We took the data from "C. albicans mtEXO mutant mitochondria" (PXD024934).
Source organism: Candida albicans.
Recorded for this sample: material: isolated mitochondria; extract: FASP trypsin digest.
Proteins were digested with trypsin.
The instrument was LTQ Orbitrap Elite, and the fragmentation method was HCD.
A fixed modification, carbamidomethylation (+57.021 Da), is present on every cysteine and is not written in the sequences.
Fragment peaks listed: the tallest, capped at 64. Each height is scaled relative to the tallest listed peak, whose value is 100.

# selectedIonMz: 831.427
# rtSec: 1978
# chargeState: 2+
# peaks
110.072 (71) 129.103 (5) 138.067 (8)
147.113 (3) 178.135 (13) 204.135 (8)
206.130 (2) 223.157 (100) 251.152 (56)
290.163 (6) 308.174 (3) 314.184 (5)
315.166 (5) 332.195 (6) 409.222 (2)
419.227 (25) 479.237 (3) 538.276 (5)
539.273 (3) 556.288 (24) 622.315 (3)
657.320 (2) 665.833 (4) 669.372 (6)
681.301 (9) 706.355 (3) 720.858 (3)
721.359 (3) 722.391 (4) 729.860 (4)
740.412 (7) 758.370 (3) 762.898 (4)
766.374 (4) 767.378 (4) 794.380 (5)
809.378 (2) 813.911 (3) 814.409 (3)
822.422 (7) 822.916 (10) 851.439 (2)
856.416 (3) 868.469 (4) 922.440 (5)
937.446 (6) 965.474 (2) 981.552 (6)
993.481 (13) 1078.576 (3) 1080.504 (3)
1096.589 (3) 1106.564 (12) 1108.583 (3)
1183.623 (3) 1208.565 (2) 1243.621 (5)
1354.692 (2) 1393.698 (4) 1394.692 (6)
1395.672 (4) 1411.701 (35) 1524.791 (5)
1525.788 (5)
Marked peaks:
| m/z | ion |
|---|---|
| 147.113 | y1 +K |
| 204.135 | y2 +G |
| 332.195 | y3 +Q |
| 419.227 | y4 +S |
| 556.288 | y5 +H |
| 669.372 | y6 +L |
| 740.412 | y7 +A |
| 868.469 | y8 +Q |
| 981.552 | y9 +I |
| 1096.589 | y10 +D |
| 1183.623 | y11 +S |
| 1354.692 | y13 +GN |
| 1411.701 | y14 +G |
| 706.355 | y14++ |
| 1524.791 | y15 +I |
| 762.898 | y15++ |
| 251.152 | b2 +HI |
| 308.174 | b3 +G |
| 479.237 | b5 +GN |
| 681.301 | b7 +SD |
| 794.380 | b8 +I |
| 922.440 | b9 +Q |
| 993.481 | b10 +A |
| 1106.564 | b11 +L |
| 1243.621 | b12 +H |
| 622.315 | b12++ |
| 665.833 | b13++ +S |
| 729.860 | b14++ +Q |
| 758.370 | b15++ +G |
| 129.103 | y1-H2O |
| 314.184 | y3-H2O |
| 315.166 | y3-NH3 |
| 538.276 | y5-H2O |
| 722.391 | y7-H2O |
| 851.439 | y8-NH3 |
| 1078.576 | y10-H2O |
| 1393.698 | y14-H2O |
| 1394.692 | y14-NH3 |
| 290.163 | b3-H2O |
| 657.320 | b13-NH3++ |
| 720.858 | b14-H2O++ |
| 721.359 | b14-NH3++ |
| 223.157 | a2 |
| 822.422 | precursor-H2O++ |
| 822.916 | precursor-NH3++ |
| 409.222 | int ALHS |
| 110.072 | imm(H) |
| 1525.788 | y15 iso1 |
Top candidate: HIGGNSDIQALHSQGK
Conf.: secure
Other possibilities: none close
Modifications: none
Monoisotopic mass: 1660.8281 Da
Explained intensity: 89%
Protein match: Glutaredoxin domain-containing protein (CAALFM_C702080WA, Q5AH29)
Protein positions: 135-150
Organism: Candida albicans
Neutral mass: 1660.839 Da
Order taken from the database: G4-N5